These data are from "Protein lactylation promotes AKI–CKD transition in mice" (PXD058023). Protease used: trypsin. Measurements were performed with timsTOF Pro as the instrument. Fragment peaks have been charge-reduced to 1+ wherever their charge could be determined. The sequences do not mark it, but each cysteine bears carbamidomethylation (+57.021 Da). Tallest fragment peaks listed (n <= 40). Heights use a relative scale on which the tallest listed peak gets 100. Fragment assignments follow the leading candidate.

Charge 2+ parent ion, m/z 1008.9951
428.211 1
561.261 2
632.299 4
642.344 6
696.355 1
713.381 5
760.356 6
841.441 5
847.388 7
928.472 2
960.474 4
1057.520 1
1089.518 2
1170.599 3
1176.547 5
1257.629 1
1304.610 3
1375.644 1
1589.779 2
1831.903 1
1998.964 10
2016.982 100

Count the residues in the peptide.
The peptide has 19 residues.

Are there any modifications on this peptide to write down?
Yes, the peptide has hydroxyisobutyrylation on K5.

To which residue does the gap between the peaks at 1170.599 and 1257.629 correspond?
The gap equals 87.030 and corresponds to serine (S), which has a residue mass of 87.032.

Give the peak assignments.
561.26 y5
632.30 y6
760.36 y8
847.39 y9
960.47 y10
1089.52 y11
1176.55 y12
1304.61 y13
1375.64 y14
1589.78 y15
1831.90 y17
428.21 b4
642.34 b5
713.38 b6
841.44 b7
928.47 b8
1057.52 b9
1170.60 b10
1257.63 b11
696.36 b6-NH3
2016.98 prec

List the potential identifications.
ANLEK(+86.04)AQSELSGAADEAAR [0.90]

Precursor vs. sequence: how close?
-0.2 ppm, based on a calculated m/z of 1008.9953.

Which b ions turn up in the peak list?
b4, b5, b6, b7, b8, b9, b10 and b11.

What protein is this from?
ATP synthase F(1) complex subunit delta, mitochondrial (Atp5f1d, Q9D3D9), residues 132 to 150.

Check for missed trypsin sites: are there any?
Count: 0.